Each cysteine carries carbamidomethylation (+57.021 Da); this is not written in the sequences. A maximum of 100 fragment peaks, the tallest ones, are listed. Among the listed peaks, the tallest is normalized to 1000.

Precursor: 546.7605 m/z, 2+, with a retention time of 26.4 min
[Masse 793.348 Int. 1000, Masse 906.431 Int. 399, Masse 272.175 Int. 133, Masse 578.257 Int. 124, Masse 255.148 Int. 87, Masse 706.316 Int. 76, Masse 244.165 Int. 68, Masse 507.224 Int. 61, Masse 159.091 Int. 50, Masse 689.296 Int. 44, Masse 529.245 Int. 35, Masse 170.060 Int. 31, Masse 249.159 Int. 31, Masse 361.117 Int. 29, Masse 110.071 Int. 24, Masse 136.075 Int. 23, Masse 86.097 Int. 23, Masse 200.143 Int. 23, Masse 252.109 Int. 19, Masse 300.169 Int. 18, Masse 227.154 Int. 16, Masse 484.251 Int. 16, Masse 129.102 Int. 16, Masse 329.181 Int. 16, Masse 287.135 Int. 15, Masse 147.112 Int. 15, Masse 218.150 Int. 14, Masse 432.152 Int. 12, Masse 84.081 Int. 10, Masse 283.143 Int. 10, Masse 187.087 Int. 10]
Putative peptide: WLSQACEAK
How sure: almost certain
PTMs: only the fixed ones | Precursor mass error: -0.5 ppm | Intensity explained: 84% | Cleavages seen: 7 of 8 | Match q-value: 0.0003
Annotated peaks:
m/z 793.348: y7
m/z 906.431: y8
m/z 272.175: a2
m/z 578.257: y5
m/z 706.316: y6
m/z 507.224: y4
m/z 159.091: imm. W
m/z 689.296: y6-NH3
m/z 361.117: internal ACE
m/z 86.097: imm. L/I
m/z 300.169: b2
m/z 129.102: y1-H2O
m/z 329.181: y3-H2O
m/z 287.135: internal SQA
m/z 147.112: y1
m/z 218.150: y2
m/z 432.152: internal ACEA
m/z 84.081: imm. K-NH3

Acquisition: enzyme=trypsin. Instrument of acquisition: Q Exactive.